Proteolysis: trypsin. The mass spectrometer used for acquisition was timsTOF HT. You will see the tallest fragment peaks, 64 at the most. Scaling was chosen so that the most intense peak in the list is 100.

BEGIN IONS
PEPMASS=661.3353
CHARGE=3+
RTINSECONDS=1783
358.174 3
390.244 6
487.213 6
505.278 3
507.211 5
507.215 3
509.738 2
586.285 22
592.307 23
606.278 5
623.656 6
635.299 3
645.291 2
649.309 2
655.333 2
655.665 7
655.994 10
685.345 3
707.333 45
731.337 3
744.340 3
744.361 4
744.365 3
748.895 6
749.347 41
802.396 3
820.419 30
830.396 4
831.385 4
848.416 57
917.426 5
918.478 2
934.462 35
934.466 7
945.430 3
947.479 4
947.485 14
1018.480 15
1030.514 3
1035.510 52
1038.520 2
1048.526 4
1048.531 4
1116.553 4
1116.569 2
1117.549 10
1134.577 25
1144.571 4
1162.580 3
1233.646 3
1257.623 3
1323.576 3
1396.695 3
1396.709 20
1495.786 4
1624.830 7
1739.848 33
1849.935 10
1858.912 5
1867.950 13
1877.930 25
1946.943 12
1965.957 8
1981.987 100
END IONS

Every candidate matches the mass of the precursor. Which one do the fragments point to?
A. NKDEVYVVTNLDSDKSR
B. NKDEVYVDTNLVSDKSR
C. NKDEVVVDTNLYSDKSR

A, namely NKDEVYVVTNLDSDKSR.

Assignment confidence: high
Fragment assignments: 358.174 [b3], 390.244 [y3], 487.213 [b4], 505.278 [y4], 507.211 [int DEVY], 586.285 [b5], 592.307 [y5], 655.333 [p-H2O^3+], 655.665 [p-NH3^3+], 655.994 [p-NH3^3+ M+1], 707.333 [y6], 731.337 [b6-H2O], 749.347 [b6], 820.419 [y7], 831.385 [b7-NH3], 848.416 [b7], 917.426 [y8-NH3], 934.462 [y8], 934.466 [y16^2+], 947.485 [b8], 1018.480 [y9-NH3], 1030.514 [b9-H2O], 1035.510 [y9], 1048.531 [b9], 1116.569 [y10-H2O], 1117.549 [y10-NH3], 1134.577 [y10], 1144.571 [b10-H2O], 1162.580 [b10], 1233.646 [y11], 1396.709 [y12], 1495.786 [y13], 1624.830 [y14], 1739.848 [y15], 1849.935 [y16-H2O], 1867.950 [y16], 1981.987 [p]